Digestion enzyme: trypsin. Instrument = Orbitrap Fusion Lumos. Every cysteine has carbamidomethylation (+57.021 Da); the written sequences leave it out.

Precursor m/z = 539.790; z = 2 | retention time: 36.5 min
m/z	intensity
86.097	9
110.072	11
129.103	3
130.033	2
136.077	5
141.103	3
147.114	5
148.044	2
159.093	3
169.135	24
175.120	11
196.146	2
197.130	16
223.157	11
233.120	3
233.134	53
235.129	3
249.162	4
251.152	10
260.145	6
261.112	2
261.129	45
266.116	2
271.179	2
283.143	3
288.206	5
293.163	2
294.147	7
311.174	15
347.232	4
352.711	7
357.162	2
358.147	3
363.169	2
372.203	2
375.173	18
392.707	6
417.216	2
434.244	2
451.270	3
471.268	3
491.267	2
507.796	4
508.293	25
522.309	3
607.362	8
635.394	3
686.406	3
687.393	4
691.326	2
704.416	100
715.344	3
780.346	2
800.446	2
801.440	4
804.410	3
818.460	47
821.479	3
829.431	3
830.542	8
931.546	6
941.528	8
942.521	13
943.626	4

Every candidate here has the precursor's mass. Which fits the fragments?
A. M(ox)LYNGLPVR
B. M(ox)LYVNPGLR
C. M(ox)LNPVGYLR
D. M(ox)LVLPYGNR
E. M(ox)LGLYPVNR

M(ox)LNPVGYLR (C).

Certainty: 99%
Ions assigned: 175.120 is y1+; 288.206 is y2+; 451.270 is y3+; 508.293 is y4+; 607.362 is y5+; 704.416 is y6+; 352.711 is y6++; 818.460 is y7+; 931.546 is y8+; 261.129 is b2+; 375.173 is b3+; 271.179 is y2-NH3+; 434.244 is y3-NH3+; 491.267 is y4-NH3+; 687.393 is y6-NH3+; 801.440 is y7-NH3+; 197.130 is b2-CH4SO+; 311.174 is b3-CH4SO+; 357.162 is b3-H2O+; 358.147 is b3-NH3+; 233.134 is a2+; 507.796 is precursor-CH4SO++; 417.216 is PVGY internal; 86.097 is immonium L/I; 136.077 is immonium Y